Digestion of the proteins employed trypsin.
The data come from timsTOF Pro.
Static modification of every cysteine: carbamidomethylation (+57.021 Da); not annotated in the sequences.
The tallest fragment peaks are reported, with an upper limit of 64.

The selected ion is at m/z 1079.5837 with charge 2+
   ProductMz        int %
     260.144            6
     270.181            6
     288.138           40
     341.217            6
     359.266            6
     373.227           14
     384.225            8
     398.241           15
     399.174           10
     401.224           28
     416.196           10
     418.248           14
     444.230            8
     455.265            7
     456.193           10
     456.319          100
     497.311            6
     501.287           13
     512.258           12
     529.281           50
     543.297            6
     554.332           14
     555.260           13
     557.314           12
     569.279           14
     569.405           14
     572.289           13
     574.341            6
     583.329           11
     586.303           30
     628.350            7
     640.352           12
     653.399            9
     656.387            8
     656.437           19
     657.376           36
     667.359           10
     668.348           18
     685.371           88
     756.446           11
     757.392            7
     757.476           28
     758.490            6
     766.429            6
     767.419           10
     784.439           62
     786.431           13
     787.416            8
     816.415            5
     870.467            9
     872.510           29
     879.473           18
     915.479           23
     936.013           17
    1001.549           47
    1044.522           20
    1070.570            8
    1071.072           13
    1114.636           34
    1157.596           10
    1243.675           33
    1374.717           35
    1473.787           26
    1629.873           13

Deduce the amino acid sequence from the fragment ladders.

Neutral precursor mass: 2157.153 Da, from m/z 1079.5837 at charge 2+.

y-ion series, C-terminus onward, starting at 19.018 (water plus a proton):
y ion 359.266: +340.248 = a gap of unknown composition
y ion 456.319: +97.053 = P
y ion 569.405: +113.086 = L/I
y ion 656.437: +87.032 = S
y ion 757.476: +101.039 = T
y ion 872.510: +115.034 = D
y ion 1001.549: +129.039 = E
y ion 1114.636: +113.087 = L/I
y ion 1243.675: +129.039 = E
y ion 1374.717: +131.042 = M
y ion 1473.787: +99.070 = V
y ion 1629.873: +156.086 = a gap, perhaps R, or G + V
Remainder from the last y ion to MH+: 528.29 = a gap of unknown composition

b series, N-terminal end first, starting from the mass of a proton (1.007):
b ion 288.138: +287.131 = a gap, perhaps M + R, or T + W
b ion 401.224: +113.086 = L/I
b ion 529.281: +128.057 = Q
b ion 586.303: +57.022 = G
b ion 685.371: +99.068 = V
b ion 784.439: +99.068 = V
b ion 915.479: +131.040 = M
b ion 1044.522: +129.043 = E
b ion 1157.596: +113.074 = L/I

From these steps alone: [gap 287.131]LQGVVMELEDTSLP[gap 340.248]. Read L as L or I.

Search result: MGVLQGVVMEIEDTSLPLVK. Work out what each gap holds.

287.131 Da is MGV, whose residues add up to 287.130.
340.248 Da is LVK, whose residues add up to 340.247.
Calculated mass 2157.143 Da; observed 2157.153 Da.

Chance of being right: 0.99
Explained peaks: 260.14 a3; 270.18 int. GVL; 288.14 b3; 341.22 int. VLQ; 359.27 y3; 373.23 a4; 384.23 int. QGVV; 398.24 int. GVLQ; 401.22 b4; 456.32 y4; 501.29 a5; 512.26 b5-NH3; 529.28 b5; 569.28 b6-NH3; 569.41 y5; 586.30 b6; 656.44 y6; 657.38 a7; 667.36 b7-H2O; 668.35 b7-NH3; 685.37 b7; 756.45 a8; 757.48 y7; 766.43 b8-H2O; 767.42 b8-NH3; 784.44 b8; 870.47 y16-H2O^2; 872.51 y8; 879.47 y16^2; 915.48 b9; 936.01 y17^2; 1001.55 y9; 1044.52 b10; 1070.57 precursor-H2O^2; 1071.07 precursor-NH3^2; 1114.64 y10; 1157.60 b11; 1243.68 y11; 1374.72 y12; 1473.79 y13; 1629.87 y15